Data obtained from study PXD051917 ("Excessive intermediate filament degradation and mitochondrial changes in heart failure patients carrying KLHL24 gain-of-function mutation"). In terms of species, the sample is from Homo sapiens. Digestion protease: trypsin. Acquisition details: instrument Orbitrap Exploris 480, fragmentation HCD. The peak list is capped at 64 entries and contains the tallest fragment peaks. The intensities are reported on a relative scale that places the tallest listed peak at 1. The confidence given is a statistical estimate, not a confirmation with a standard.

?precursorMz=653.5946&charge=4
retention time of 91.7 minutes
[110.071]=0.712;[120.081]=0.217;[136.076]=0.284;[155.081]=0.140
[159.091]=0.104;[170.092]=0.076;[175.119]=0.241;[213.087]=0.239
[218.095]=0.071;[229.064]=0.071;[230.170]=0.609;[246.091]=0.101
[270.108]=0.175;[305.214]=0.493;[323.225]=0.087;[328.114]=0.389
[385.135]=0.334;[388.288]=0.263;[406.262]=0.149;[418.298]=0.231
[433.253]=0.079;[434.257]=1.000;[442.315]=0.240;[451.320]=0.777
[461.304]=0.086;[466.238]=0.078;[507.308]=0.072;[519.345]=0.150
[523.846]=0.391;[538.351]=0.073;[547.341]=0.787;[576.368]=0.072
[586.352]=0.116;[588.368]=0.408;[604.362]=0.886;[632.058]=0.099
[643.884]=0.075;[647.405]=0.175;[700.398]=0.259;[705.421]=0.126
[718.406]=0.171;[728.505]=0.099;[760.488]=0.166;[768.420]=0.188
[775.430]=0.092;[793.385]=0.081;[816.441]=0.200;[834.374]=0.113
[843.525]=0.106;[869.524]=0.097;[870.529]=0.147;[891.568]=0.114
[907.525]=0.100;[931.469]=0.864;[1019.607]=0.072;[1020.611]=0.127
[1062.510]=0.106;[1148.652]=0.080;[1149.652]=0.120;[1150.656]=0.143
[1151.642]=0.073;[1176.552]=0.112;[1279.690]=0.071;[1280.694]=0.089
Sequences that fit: {"[+304.2071]-EIGPDDMNMEEYK[+304.2071]K[+304.2071]": "99%"}
Modified residues: a TMTpro tag on the N-terminus, a TMTpro tag on K13 and a TMTpro tag on K14 | Chemical formula: C95[13C]21H186N20[15N]6O36S2 | Precursor mass error: +0.1 ppm | Intensity explained: 61% | Measured neutral mass: 2610.349 Da | Stretches of unproven order: P4-D5, M9-E10
Fragment matches: 136.076 (imm(Y)) | 155.081 (int. GP) | 213.087 (int. PD) | 218.095 (int. MN-CO) | 246.091 (int. MN) | 270.108 (int. GPD) | 305.214 (cleaved tag) | 328.114 (int. PDD) | 385.135 (int. GPDD) | 406.262 (a1) | 434.257 (b1) | 442.315 (y2++) | 451.320 (y1) | 519.345 (a2) | 523.846 (y3++) | 547.341 (b2) | 576.368 (a3) | 586.352 (b3-H2O) | 588.368 (y4++) | 604.362 (b3) | 643.884 (y5-H2O++) | 718.406 (y6++) | 775.430 (y7++) | 816.441 (b5) | 931.469 (b6) | 1062.510 (b7) | 1176.552 (b8)